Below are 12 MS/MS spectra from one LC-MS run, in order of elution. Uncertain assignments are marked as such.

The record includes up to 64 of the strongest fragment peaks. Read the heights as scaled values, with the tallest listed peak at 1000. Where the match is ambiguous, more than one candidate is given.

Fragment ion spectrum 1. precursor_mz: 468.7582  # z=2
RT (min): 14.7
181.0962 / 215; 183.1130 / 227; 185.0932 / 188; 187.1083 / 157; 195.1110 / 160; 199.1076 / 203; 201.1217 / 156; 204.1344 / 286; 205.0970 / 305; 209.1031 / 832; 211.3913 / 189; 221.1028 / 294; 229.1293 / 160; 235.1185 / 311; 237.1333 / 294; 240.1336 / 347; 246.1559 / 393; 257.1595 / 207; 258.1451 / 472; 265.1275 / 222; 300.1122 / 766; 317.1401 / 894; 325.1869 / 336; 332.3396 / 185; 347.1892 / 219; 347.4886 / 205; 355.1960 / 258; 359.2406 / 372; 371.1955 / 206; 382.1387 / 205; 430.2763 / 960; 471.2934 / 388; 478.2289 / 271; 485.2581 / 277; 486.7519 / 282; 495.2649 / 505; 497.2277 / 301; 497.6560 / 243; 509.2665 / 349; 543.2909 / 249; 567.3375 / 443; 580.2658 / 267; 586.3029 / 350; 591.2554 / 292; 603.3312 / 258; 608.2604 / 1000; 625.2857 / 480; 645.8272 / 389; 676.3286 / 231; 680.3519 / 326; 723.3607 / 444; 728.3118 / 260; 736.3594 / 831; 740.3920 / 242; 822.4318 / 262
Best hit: VHPPM[+15.9949]LAR
Confidence in the match: tentative
Runners-up: nothing close
Annotated peaks: y2-NH3 229.1293; b2 237.1333; y2 246.1559; y3 359.2406; y5-NH3 586.3029; y5 603.3312

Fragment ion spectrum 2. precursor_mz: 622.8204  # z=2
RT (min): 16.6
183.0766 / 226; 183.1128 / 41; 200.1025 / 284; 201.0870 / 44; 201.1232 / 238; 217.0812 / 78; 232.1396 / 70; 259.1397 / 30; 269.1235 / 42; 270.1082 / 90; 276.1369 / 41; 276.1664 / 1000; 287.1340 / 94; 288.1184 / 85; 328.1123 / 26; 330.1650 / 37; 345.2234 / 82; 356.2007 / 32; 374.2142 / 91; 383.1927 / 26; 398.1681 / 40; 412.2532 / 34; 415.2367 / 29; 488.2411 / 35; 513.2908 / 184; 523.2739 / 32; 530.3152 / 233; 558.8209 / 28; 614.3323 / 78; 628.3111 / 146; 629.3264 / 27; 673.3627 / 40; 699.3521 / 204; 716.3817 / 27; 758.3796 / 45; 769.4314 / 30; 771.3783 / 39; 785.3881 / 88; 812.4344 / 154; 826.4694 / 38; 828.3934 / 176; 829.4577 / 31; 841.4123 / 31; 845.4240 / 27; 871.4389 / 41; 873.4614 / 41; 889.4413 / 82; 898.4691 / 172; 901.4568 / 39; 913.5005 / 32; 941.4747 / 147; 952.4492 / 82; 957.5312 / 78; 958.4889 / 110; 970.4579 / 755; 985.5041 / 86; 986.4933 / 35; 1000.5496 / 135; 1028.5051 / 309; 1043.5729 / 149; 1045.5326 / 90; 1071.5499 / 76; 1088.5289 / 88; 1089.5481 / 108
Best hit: AQSELADAQRR
Confidence in the match: fairly confident
Runners-up: nothing close
Theoretical neutral mass: 1243.6269 Da
Annotated peaks: b2-NH3 183.0766; b2 200.1025; a3 259.1397; b3-H2O 269.1235; b3-NH3 270.1082; b3 287.1340; int(SEL) 330.1650; int(AQR) 356.2007; b4-H2O 398.1681; y7++ 415.2367; y4-NH3 513.2908; y9++ 523.2739; y4 530.3152; y5-NH3 628.3111; y6-NH3 699.3521; y6 716.3817; y7-NH3 812.4344; y7 829.4577; y8-NH3 941.4747; y8 958.4889; y9-NH3 1028.5051; y9 1045.5326

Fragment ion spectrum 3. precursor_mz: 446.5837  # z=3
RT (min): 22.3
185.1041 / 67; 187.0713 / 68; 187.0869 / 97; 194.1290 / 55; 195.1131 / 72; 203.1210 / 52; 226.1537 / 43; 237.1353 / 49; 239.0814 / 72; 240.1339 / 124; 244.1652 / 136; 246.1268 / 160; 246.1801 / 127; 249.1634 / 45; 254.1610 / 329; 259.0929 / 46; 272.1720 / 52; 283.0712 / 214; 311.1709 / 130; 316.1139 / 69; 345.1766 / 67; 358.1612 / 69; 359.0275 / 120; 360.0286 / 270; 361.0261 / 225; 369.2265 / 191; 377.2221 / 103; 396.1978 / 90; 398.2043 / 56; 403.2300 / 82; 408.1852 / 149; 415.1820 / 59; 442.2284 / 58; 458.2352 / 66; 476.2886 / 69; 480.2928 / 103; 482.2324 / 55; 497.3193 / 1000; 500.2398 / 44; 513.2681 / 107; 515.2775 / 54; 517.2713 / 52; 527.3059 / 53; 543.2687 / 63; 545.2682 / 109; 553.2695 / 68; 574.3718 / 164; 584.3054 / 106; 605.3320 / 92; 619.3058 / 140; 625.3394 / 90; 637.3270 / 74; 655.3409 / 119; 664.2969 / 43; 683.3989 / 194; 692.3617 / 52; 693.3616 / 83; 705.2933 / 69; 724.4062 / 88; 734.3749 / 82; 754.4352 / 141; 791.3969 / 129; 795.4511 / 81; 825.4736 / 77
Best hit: not identified

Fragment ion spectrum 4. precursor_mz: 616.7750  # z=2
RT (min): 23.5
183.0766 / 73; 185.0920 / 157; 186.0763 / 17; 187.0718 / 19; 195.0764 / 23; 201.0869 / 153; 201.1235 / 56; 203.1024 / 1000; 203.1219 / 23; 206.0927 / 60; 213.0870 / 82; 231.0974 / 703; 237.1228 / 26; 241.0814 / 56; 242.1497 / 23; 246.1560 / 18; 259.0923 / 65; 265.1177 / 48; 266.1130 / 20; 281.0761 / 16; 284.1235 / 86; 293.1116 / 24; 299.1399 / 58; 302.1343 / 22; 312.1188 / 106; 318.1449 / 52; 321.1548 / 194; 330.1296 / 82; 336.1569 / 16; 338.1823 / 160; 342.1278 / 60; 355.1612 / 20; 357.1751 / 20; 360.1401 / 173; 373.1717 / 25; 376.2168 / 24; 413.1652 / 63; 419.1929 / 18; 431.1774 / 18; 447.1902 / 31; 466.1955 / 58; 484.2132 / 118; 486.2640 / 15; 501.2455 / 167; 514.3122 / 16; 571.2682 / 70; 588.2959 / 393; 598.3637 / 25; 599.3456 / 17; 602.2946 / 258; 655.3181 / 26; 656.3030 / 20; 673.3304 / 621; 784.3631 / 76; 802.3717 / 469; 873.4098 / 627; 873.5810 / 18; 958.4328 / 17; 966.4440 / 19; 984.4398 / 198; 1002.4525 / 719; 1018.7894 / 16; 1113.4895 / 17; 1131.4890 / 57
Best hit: EETAQQENQR
Confidence in the match: doubtful
Runners-up: nothing close
Annotated peaks: a2 231.0974; b2-H2O 241.0814; b2 259.0923; int(ETA-H2O) 284.1235; int(ETA) 302.1343; b3-H2O 342.1278; b3 360.1401; b4-H2O 413.1652; b4 431.1774; y6-H2O 784.3631; y7 873.4098

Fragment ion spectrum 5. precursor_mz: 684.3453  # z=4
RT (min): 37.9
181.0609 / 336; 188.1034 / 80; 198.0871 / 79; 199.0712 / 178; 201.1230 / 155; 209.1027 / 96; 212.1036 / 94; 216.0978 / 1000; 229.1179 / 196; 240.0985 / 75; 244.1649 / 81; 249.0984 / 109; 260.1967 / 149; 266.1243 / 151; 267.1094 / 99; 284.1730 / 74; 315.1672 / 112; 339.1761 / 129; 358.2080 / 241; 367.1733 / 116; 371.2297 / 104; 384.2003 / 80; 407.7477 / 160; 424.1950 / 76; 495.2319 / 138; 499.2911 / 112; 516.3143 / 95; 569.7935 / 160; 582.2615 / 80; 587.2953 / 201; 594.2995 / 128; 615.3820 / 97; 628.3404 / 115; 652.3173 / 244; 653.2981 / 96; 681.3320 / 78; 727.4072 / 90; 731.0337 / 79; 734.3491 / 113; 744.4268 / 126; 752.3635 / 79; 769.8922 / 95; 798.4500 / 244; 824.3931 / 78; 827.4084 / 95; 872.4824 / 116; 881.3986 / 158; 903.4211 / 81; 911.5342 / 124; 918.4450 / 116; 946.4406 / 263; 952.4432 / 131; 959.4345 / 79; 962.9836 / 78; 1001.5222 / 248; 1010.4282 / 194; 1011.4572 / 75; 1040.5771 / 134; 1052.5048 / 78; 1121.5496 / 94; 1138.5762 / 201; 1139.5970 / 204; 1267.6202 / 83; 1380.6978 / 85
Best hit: unidentified

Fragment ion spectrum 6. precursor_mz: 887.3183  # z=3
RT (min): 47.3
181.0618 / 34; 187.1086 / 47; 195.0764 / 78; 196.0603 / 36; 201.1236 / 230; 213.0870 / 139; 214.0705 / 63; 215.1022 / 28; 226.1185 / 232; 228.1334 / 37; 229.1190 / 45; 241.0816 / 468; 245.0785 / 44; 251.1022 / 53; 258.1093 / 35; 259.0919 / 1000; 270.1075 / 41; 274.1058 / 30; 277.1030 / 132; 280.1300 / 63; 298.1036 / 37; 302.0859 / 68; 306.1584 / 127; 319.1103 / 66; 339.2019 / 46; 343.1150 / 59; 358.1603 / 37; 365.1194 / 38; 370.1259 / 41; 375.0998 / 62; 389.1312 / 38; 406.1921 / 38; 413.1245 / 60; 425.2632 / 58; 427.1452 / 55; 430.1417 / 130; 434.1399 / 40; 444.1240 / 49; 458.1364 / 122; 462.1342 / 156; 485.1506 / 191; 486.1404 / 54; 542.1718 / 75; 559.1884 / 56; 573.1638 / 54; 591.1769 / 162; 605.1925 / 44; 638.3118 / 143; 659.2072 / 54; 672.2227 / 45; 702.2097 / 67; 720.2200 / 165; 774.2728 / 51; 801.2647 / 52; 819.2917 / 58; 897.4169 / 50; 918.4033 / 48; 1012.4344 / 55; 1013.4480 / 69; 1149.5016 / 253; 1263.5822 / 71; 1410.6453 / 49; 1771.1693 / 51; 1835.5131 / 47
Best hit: unidentified

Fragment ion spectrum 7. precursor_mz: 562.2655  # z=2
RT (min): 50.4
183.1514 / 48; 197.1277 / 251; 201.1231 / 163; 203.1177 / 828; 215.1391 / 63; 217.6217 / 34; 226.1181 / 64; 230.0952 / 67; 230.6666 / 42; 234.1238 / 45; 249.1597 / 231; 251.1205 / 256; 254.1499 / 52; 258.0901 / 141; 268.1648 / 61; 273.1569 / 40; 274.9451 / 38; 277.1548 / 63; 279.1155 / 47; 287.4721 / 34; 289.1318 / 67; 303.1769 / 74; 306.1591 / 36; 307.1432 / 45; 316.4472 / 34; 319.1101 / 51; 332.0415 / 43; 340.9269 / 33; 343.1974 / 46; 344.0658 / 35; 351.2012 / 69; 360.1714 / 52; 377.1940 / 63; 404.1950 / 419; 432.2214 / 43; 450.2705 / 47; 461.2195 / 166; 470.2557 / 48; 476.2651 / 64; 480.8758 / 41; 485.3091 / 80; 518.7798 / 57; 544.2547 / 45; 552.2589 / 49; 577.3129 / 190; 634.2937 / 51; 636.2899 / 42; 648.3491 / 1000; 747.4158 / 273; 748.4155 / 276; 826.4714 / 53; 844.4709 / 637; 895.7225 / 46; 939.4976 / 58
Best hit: unidentified

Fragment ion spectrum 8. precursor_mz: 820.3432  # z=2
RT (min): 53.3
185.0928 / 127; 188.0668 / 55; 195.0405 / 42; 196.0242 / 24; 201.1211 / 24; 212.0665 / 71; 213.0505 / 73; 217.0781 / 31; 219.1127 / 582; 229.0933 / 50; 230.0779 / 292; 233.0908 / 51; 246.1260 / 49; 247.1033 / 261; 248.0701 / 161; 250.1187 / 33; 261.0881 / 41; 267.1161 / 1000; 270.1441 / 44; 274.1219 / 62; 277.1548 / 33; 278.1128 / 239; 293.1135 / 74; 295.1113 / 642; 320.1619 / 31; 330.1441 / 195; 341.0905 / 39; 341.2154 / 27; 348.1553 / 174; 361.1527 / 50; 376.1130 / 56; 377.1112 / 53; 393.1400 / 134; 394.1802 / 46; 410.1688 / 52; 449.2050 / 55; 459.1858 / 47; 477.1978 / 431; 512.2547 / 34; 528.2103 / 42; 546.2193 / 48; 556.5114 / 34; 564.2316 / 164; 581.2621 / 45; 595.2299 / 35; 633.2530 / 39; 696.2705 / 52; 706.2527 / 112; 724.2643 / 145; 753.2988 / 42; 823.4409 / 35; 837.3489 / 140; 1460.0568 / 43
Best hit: YMVPSYESC[+57.0215]IYNN
Confidence in the match: leaning
Runners-up: nothing close
Annotated peaks: y2-H2O 229.0933; y2-NH3 230.0779; y2 247.1033; a2 267.1161; b2 295.1113; int(PSY-H2O) 330.1441; int(PSY) 348.1553; int(SC[+57.0215]I) 361.1527; int(ESC[+57.0215]) 377.1112; y3-NH3 393.1400; b3 394.1802; y3 410.1688; int(PSYE) 477.1978; int(PSYES) 564.2316; int(PSYESC[+57.0215]) 724.2643; y6-NH3 753.2988

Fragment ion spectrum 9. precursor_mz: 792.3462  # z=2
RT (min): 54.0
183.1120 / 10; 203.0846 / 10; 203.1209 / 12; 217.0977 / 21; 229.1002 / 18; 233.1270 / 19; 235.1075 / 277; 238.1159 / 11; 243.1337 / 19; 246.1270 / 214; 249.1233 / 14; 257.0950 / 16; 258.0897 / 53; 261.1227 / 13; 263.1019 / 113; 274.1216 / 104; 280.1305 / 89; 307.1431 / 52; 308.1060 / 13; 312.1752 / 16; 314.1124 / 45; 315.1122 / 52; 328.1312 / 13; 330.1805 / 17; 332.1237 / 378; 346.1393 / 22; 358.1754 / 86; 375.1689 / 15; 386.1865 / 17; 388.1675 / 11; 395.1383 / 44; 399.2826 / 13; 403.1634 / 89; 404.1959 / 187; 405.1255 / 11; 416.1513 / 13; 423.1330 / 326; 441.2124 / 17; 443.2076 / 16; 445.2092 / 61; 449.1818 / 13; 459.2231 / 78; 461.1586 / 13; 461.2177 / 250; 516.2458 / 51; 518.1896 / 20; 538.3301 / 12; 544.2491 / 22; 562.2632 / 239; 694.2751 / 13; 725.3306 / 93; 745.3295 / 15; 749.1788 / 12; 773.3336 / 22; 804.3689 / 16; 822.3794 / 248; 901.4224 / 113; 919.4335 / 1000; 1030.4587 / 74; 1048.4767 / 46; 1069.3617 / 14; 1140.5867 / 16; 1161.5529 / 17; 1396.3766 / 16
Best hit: unidentified

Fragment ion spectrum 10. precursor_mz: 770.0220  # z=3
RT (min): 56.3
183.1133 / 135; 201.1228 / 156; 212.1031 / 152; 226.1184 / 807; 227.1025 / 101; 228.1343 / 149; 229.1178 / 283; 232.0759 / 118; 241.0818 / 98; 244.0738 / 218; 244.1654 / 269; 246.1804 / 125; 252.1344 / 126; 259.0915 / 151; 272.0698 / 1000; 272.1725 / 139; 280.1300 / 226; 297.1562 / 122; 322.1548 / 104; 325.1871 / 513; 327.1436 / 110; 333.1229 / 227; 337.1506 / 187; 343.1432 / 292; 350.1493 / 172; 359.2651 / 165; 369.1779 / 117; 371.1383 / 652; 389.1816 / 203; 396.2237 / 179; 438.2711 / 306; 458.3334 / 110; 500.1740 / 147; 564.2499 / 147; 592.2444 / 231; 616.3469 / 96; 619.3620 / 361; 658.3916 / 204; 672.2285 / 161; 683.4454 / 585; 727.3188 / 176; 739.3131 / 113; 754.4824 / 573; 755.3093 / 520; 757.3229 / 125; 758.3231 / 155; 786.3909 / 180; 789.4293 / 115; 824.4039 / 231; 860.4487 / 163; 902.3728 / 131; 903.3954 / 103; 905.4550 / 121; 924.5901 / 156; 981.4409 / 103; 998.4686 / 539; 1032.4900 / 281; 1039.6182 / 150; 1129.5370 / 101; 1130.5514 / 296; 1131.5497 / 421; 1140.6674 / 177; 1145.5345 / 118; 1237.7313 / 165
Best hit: WTGMGLEPQYFPDGANHYPK
Confidence in the match: tentative
Runners-up: nothing close
Annotated peaks: y2 244.1654; b3-H2O 327.1436; b7-H2O 757.3229; y7 786.3909; y9-NH3 981.4409; y9 998.4686; y10 1145.5345

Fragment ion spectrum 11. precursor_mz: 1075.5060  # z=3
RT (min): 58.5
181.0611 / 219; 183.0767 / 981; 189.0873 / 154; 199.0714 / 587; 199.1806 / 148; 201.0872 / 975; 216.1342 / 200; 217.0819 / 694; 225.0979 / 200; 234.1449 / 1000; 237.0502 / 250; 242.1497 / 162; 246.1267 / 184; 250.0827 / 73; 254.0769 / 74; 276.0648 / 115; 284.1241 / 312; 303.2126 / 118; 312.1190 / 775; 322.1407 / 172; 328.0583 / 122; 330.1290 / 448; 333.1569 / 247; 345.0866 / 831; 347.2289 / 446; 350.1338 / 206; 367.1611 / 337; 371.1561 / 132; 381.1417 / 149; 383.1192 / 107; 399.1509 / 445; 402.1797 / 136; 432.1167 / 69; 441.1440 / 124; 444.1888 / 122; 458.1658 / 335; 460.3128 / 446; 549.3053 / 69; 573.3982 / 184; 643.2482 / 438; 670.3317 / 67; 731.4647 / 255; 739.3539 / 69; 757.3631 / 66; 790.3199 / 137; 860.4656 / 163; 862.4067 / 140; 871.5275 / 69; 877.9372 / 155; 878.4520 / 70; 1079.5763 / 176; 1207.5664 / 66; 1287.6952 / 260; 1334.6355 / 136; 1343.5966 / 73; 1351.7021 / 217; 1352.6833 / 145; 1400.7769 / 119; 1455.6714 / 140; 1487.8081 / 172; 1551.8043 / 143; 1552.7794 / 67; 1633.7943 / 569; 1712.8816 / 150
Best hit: no confident match

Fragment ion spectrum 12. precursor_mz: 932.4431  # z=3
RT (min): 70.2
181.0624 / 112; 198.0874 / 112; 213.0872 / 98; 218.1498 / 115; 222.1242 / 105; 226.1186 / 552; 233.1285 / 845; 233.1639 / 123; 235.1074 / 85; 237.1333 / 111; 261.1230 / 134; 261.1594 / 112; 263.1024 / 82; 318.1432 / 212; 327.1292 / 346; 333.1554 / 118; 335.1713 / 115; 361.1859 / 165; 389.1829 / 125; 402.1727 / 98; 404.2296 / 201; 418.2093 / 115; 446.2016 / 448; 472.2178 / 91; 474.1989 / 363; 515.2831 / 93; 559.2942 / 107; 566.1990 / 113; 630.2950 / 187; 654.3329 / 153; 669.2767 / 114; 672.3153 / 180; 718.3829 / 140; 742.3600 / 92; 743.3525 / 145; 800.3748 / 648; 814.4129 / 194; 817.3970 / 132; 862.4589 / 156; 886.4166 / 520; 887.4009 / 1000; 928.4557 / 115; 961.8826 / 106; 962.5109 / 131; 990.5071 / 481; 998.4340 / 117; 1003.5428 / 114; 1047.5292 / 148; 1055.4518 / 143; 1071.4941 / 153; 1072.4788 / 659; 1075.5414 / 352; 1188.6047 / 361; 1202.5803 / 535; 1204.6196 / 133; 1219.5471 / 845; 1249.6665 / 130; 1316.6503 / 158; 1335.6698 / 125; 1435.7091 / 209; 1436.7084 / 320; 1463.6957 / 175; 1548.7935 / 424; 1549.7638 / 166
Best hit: no confident match

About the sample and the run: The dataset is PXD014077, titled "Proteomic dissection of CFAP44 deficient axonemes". The sample is from Leishmania mexicana MHOM/GT/2001/U1103. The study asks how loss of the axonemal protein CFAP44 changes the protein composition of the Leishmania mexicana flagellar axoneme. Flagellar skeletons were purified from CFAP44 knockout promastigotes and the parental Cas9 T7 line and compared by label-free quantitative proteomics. Recorded for this sample: strain: MHOM/GT/2001/U1103 Cas9 T7; material: flagellar skeletons (axonemes) of promastigotes; genotype: parental (Cas9 T7); extract: detergent- and salt-insoluble flagellar skeleton fraction. The enzyme used for digestion was trypsin. The spectra come from Q Exactive, and fragmentation was by HCD.